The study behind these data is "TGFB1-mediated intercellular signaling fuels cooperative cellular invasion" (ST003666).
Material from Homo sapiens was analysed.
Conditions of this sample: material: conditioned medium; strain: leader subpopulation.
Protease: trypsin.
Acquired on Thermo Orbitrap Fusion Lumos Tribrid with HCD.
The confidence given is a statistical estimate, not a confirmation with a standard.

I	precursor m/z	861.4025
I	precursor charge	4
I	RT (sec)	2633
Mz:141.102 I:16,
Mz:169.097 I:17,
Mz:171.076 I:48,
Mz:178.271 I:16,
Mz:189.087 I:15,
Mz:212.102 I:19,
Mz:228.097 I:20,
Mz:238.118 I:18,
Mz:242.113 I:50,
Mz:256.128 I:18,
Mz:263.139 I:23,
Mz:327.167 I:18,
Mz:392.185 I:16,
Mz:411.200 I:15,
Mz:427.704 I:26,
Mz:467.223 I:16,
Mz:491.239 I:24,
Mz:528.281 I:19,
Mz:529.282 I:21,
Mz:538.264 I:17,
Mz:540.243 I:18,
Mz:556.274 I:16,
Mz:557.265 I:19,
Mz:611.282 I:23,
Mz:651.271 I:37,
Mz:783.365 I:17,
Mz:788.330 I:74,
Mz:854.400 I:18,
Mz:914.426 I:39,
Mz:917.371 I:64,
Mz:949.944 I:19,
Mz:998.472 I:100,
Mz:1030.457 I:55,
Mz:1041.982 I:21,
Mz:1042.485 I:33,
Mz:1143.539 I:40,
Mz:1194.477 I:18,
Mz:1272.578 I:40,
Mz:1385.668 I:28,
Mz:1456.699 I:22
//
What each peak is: {"491.24": "y4+", "651.27": "y5+", "788.33": "y6+", "917.37": "y7+", "1030.46": "y8+", "1143.54": "y9+", "1272.58": "y10+", "1385.67": "y11+", "1456.70": "y12+", "914.43": "y17++", "949.94": "y18++", "998.47": "y19++", "1041.98": "y20++", "189.09": "b2+", "171.08": "b2-H2O+", "242.11": "b3-H2O+", "1042.49": "b13-H2O+", "141.10": "internal AP-CO", "169.10": "internal AP", "238.12": "internal APS-H2O", "256.13": "internal APS", "327.17": "internal APSA", "411.20": "internal PAGGGA"}
Peptide call: STAPSAAASASASAAASSPAGGGAEALELLEHC[+57.0215]GVC[+57.0215]R 90%
PTMs: carbamidomethylation on C33 and carbamidomethylation on C36; Theoretical neutral mass: 3441.5889 Da; Error: -2.3 ppm; Matched intensity: 72%; Cleavages seen: 14 of 36; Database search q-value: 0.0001; Protein match: Transcription intermediary factor 1-beta (TRIM28, Q13263); Observed mass: 3441.581 Da